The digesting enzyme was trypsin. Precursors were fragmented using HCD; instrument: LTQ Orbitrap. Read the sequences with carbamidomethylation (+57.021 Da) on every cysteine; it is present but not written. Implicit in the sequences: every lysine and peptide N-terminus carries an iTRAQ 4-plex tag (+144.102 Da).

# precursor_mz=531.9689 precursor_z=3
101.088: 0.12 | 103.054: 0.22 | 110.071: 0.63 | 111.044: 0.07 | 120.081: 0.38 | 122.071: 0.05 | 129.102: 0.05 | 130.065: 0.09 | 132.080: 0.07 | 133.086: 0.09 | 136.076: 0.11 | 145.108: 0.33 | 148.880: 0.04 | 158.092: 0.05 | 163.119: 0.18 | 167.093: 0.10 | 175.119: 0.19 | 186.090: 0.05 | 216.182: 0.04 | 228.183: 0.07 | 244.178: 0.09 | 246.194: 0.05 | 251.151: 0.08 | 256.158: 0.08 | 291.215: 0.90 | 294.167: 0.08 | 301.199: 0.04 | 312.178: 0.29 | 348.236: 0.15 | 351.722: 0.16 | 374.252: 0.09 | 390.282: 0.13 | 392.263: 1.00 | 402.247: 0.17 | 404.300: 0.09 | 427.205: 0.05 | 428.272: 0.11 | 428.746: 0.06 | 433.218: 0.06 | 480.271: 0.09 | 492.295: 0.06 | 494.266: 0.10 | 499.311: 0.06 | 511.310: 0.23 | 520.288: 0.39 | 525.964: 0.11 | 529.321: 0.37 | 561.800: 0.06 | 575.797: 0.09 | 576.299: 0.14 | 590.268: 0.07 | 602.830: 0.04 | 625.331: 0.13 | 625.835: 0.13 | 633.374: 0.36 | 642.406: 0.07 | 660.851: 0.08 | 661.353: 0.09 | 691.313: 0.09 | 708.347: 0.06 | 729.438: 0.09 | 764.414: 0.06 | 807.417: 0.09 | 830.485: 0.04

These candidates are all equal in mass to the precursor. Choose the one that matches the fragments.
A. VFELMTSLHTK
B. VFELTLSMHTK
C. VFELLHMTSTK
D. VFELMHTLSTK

Answer: A (VFELMTSLHTK).

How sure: 99%
Peak assignments: 110.071 (imm H) | 120.081 (imm F) | 145.108 (cleaved tag) | 216.182 (a1) | 244.178 (b1) | 251.151 (int. LH) | 256.158 (y3-H2O 2+) | 291.215 (y1) | 374.252 (y2-H2O) | 392.263 (y2) | 492.295 (a3) | 511.310 (y3-H2O) | 520.288 (b3) | 525.964 (precursor-H2O 3+) | 529.321 (y3) | 633.374 (b4) | 642.406 (y4) | 729.438 (y5) | 764.414 (b5) | 830.485 (y6)